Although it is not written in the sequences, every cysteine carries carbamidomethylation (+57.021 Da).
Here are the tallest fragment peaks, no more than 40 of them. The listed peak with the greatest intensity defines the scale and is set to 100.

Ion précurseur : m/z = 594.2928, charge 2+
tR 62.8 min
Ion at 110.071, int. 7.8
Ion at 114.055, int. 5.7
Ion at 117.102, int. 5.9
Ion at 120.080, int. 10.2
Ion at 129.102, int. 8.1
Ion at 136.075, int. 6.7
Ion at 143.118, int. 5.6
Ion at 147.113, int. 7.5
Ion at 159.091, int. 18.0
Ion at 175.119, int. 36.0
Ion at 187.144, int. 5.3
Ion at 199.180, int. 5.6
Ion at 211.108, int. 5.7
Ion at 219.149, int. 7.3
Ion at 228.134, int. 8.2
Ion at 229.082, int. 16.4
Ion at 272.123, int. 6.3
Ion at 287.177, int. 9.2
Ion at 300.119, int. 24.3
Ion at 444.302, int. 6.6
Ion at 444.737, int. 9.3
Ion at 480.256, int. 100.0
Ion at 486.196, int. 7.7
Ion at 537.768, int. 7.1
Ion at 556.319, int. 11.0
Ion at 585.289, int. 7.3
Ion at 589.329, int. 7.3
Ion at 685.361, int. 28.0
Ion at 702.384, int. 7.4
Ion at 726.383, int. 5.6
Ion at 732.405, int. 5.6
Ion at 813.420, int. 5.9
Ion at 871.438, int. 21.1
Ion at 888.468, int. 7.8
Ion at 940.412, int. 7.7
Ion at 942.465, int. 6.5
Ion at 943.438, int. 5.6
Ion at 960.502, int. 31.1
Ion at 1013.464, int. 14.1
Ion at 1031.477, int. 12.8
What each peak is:
| m/z | ion |
|---|---|
| 175.119 | y1 +R |
| 444.302 | y3 +IR |
| 287.177 | y4²⁺ +E |
| 702.384 | y5 +E |
| 888.468 | y6 +W |
| 444.737 | y6²⁺ |
| 480.256 | y7²⁺ +A |
| 537.768 | y8²⁺ +D |
| 114.055 | b1 +[Acetyl]-A |
| 229.082 | b2 +D |
| 300.119 | b3 +A |
| 486.196 | b4 +W |
| 1013.464 | b8 |
| 556.319 | y4-NH3 |
| 685.361 | y5-NH3 |
| 871.438 | y6-NH3 |
| 272.123 | a3 |
| 585.289 | prec-H2O²⁺ |
| 159.091 | immonium W |
Putative peptide: [Acetyl]-ADAWEEIRR
Conf.: 99%
Next best: nothing close
Mods: acetylation on the N-terminus
Formula: C51H78N16O17
Calculated mass: 1186.5731 Da
Protein match: E3 UFM1-protein ligase 1 (UFL1, O94874)
Residues: 2-10
Organism: Homo sapiens
Measured neutral mass: 1186.571 Da
Residues the ladder does not order: I7-R8

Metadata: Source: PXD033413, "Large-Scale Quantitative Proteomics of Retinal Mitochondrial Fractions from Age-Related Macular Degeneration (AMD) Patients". Source organism: Homo sapiens. Recorded for this sample: material: retinal pigment epithelium, organelle-enriched fraction; clinical group: no AMD (Minnesota Grading System stage 1). The protease here was trypsin. Note that the instrument was Orbitrap Fusion Lumos.